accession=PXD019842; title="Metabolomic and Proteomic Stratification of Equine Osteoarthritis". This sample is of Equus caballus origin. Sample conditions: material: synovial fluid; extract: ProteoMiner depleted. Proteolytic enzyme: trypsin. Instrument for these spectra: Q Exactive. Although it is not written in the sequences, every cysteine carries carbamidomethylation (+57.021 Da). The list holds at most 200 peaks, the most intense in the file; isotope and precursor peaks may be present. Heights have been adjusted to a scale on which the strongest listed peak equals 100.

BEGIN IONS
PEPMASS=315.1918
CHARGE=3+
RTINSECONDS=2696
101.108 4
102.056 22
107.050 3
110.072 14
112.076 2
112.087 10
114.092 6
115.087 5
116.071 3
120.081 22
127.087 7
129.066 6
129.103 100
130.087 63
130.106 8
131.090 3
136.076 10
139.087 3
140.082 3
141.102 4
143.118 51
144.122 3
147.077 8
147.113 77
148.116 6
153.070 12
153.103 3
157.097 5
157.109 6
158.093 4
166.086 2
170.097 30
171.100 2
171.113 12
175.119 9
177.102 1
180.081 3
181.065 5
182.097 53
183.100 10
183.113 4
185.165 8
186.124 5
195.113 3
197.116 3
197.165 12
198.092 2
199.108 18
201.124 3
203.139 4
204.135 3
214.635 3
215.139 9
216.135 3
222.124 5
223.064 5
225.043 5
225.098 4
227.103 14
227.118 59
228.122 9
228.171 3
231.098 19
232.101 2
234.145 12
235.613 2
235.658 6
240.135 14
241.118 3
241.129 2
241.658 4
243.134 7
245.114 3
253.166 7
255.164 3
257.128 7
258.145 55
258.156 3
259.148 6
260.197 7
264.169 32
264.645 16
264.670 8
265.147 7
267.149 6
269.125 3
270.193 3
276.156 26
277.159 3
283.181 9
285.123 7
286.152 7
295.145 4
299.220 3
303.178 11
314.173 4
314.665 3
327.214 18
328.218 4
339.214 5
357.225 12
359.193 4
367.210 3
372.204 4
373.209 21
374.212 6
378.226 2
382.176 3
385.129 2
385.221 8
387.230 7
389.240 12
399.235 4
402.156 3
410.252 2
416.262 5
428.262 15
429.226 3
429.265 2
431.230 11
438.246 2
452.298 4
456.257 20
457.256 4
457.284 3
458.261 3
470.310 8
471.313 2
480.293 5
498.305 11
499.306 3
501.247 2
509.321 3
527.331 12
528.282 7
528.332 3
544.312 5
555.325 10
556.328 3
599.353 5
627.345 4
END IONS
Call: GLREVIEK [90%]
Calculated monoisotopic mass: 942.5498 Da
Precursor mass error: +4.0 ppm
Intensity explained: 43%
Observed mass: 942.554 Da
Order not shown by the fragments: G1-L2
Annotated peaks: immonium K (101.108), immonium E (102.056), immonium R-NH3 (112.087), y1-H2O (129.103), y1-NH3 (130.087), y1-H2O M+1 (130.106), y1-NH3 M+1 (131.090), a2 (143.118), a2 M+1 (144.122), y1 (147.113), y1 M+1 (148.116), b2-H2O (153.103), b2 (171.113), y2-H2O (258.145), y2-H2O M+1 (259.148), y2 (276.156), y2 M+1 (277.159), a3 (299.220), b3 (327.214), b3 M+1 (328.218), REV-H2O internal (367.210), y6-H2O²⁺ (378.226), REV internal (385.221), y6²⁺ (387.230), y3 (389.240), LRE internal (399.235), a4 (428.262), a4 M+1 (429.265), b4-H2O (438.246), b4 (456.257), LREV internal (498.305), LREV internal M+1 (499.306), a5 (527.331), a5 M+1 (528.332), b5 (555.325), b5 M+1 (556.328)